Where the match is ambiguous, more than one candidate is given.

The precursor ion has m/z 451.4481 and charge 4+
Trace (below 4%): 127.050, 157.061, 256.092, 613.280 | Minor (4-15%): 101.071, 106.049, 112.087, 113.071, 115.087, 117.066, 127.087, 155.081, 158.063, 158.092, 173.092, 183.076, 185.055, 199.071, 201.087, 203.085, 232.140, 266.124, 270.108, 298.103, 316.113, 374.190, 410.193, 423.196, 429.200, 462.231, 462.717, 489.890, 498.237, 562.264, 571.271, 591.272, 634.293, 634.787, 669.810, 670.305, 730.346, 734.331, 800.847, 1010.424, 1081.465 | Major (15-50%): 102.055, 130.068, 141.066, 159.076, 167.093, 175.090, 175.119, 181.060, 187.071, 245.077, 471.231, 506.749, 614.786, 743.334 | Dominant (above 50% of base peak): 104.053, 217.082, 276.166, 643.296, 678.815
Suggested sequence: MADEAGSEAH[Carbamidomethyl]REGETR
Posterior probability: 90%
Modifications: carbamidomethylation on H10; Elemental formula: C69H111N25O30S; Theoretical neutral mass: 1801.7649 Da; Explained intensity: 80%; Bond coverage: 13 of 15; From protein: Fibrinogen alpha chain (Fga, E9PV24); Protein's organism: Mus musculus; Neutral mass: 1801.763 Da; Residues the ladder does not order: M1-A2, G13-E14
Annotation: {"102.055": "immonium E", "104.053": "immonium M", "112.087": "immonium R-NH3", "158.092": "y1-NH3", "159.076": "internal AD-CO", "173.092": "internal EA-CO", "175.090": "a2", "175.119": "y1", "183.076": "internal EA-H2O", "187.071": "internal AD", "199.071": "internal SE-H2O", "201.087": "internal EA", "203.085": "b2", "217.082": "internal SE", "245.077": "internal DE", "266.124": "internal AH[Carbamidomethyl]", "276.166": "y2", "298.103": "internal ADE-H2O", "316.113": "internal ADE", "374.190": "y6++", "410.193": "y10+++", "429.200": "y11+++", "462.231": "y4", "462.717": "y7-NH3++", "471.231": "y7++", "498.237": "y8-NH3++", "506.749": "y8++", "562.264": "y9-H2O++", "571.271": "y9++", "591.272": "y5", "614.786": "y10++", "634.293": "y11-H2O++", "634.787": "y11-NH3++", "643.296": "y11++", "669.810": "y12-H2O++", "670.305": "y12-NH3++", "678.815": "y12++", "730.346": "y6-NH3", "734.331": "y13-H2O++", "743.334": "y13++", "800.847": "y14++"}

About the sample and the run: The biological material was derived from Mus musculus. Sample conditions: strain: CD1; material: plasma; extract: heparin-bound fraction; health: normal pancreas. The proteins had been digested by trypsin. Instrument of acquisition: Q Exactive.